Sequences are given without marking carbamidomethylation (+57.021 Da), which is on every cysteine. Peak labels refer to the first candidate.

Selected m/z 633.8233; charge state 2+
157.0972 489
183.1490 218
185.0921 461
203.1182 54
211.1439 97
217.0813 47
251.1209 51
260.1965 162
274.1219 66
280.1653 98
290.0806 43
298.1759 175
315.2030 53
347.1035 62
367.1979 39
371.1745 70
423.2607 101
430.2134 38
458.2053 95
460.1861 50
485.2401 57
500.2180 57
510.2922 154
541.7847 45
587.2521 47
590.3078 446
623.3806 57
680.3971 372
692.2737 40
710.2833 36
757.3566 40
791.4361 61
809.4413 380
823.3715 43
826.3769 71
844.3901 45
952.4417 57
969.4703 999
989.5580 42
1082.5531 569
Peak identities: 260.1965 y2, 423.2607 y3, 510.2922 y4, 623.3806 y5, 680.3971 y6, 809.4413 y7, 969.4703 y8, 485.2401 y8++, 1082.5531 y9, 541.7847 y9++, 590.3078 y10++, 185.0921 b2, 298.1759 b3, 458.2053 b4, 587.2521 b5, 757.3566 b7, 844.3901 b8, 791.4361 y7-H2O, 952.4417 y8-NH3, 280.1653 b3-H2O, 826.3769 b8-H2O, 157.0972 a2, 430.2134 a4, 183.1490 int(PL-CO), 211.1439 int(PL), 274.1219 int(LC), 290.0806 int(CE), 347.1035 int(CEG), 371.1745 int(PLC), 460.1861 int(LCEG), 500.2180 int(PLCE)
First choice: SPLCEGLSYLK [0.99]
PTMs: only the fixed ones; Precursor mass error: -0.4 ppm; Bond coverage: 9 of 10; Protein: Uncharacterized protein aq_796 (aq_796, O66984); Species: Aquifex aeolicus

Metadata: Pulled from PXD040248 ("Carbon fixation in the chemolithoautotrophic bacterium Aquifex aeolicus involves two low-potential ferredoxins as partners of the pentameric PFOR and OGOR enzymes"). The sample originates from Aquifex aeolicus. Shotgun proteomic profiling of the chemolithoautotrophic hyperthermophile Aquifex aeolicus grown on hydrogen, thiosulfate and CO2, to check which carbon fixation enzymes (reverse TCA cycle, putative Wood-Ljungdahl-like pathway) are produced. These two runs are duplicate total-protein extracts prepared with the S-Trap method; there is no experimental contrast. Conditions of this sample: strain: VF5; material: cells; medium: SME mineral medium with thiosulfate under H2/CO2; time: late exponential phase; extract: total protein extract (5% SDS), S-Trap digestion. Proteolysis was carried out with trypsin. Spectra were recorded on Q Exactive using HCD fragmentation.